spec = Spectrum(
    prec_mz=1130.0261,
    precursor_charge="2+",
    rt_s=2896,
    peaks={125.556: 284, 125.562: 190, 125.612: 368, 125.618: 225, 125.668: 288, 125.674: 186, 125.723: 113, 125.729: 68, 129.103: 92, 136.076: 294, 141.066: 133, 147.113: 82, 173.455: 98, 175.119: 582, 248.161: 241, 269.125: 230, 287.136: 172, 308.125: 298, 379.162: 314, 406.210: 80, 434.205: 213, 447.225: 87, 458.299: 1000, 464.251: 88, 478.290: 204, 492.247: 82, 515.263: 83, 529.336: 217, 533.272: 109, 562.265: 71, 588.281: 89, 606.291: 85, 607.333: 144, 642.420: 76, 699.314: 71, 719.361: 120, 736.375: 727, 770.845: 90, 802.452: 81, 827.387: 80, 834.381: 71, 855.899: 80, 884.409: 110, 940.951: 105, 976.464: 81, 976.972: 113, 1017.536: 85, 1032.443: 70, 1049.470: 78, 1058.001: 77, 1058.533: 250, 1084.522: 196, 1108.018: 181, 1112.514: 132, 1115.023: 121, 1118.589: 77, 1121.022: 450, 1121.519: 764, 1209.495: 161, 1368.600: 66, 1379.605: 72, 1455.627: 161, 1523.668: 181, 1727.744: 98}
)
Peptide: SGYALGGLGSGIC(+57.02)TNDEEFRR (confidence 99%)
Elemental formula: C94H147N29O34S
Intensity explained: 45%
Cleavages seen: 11 of 20
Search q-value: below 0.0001
Observed mass: 2258.038 Da
Fragment assignments:
Imm-Y	136.076
y1+	175.119
b3+	308.125
b4+	379.162
a5+	464.251
y3+	478.290
b5+	492.247
int EEFR	562.265
b7-H2O+	588.281
b7+	606.291
y4+	607.333
y5+	736.375
y13++	770.845
y14++	827.387
y6-NH3+	834.381
y15++	855.899
y16++	884.409
y17++	940.951
y18++	976.464
y18++ 13C	976.972
y8-NH3+	1049.470
y19++	1058.001
precursor-H2O++	1121.022
precursor-NH3++	1121.519
y9-NH3+	1209.495
y11-NH3+	1379.605

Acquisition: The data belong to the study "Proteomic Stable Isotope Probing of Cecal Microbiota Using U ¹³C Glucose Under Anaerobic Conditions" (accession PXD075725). Experimental condition: organism: mouse cecal microbiota; treatment: 100% U-13C glucose labelling; medium: deoxygenated M9 medium with 0.3 g/L sodium thioglycolate; setting: anaerobic incubation. The protein sample was treated with trypsin for digestion. The instrument in this experiment was Orbitrap Fusion Lumos; ions were fragmented by HCD.